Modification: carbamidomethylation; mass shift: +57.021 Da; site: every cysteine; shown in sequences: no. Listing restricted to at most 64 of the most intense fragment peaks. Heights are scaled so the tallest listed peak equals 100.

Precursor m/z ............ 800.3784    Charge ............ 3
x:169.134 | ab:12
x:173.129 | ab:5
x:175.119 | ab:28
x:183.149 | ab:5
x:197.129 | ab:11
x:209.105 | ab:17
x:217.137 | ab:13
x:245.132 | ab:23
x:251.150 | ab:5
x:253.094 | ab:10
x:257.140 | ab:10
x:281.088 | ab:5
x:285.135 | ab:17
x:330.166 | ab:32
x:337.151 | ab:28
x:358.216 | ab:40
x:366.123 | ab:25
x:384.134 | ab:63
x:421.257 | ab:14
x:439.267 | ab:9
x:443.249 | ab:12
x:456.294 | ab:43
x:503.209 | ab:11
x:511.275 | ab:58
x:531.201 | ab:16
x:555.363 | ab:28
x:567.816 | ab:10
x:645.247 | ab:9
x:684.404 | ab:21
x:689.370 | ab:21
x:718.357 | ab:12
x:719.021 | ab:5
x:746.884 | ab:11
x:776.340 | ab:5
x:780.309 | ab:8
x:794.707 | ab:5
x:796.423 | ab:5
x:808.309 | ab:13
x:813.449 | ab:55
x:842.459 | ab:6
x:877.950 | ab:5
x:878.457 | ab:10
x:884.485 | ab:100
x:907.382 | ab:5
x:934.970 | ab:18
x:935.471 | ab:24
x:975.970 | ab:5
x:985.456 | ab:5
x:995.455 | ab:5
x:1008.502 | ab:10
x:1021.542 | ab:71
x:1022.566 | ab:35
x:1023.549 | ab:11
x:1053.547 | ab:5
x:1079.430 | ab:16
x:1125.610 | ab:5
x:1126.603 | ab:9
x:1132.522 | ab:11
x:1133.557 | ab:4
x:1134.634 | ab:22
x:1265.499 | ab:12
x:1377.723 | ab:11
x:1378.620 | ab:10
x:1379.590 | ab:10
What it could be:
1. MDHFNYVDGWLHAEEVPLAR | 99%
Matched intensity: 73%
Backbone bonds with an ion: 16 of 19
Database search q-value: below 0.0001
Observed mass: 2398.113 Da
Explained peaks:
  884.485 y8
  1021.542 y9
  384.134 b3
  511.275 y9^2
  813.449 y7
  456.294 y4
  175.119 y1
  555.363 y5
  366.123 b3-H2O
  935.471 y16^2 iso1
  1134.634 y10
  684.404 y6
  689.370 y12^2
  934.970 y16^2
  209.105 internal HA
  285.135 internal HF
  531.201 b4
  1079.430 b9
  808.309 b6
  1265.499 b10
  169.134 internal VP-CO
  718.357 y18^3
  197.129 internal VP
  503.209 a4
  1377.723 y12
  746.884 y13^2
  567.816 y10^2
  1008.502 y17^2
  257.140 internal HF-CO
  253.094 internal DH
  878.457 y15^2 iso1
  645.247 b5
  439.267 y4-NH3
  780.309 a6
  251.150 internal LH
  796.423 y14^2
  794.707 prec-NH3^3
  907.382 b7
  877.950 y15^2

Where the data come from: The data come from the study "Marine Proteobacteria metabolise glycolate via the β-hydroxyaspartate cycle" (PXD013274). Organism: Paracoccus denitrificans PD1222. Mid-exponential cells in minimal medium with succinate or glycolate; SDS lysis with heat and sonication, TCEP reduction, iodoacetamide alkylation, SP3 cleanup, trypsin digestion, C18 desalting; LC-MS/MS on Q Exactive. Conditions of this sample: strain: PD1222; material: cells; time: mid-exponential phase; extract: SDS lysate, tryptic peptides (SP3). Enzyme used for proteolysis: trypsin. MS instrument: Q Exactive.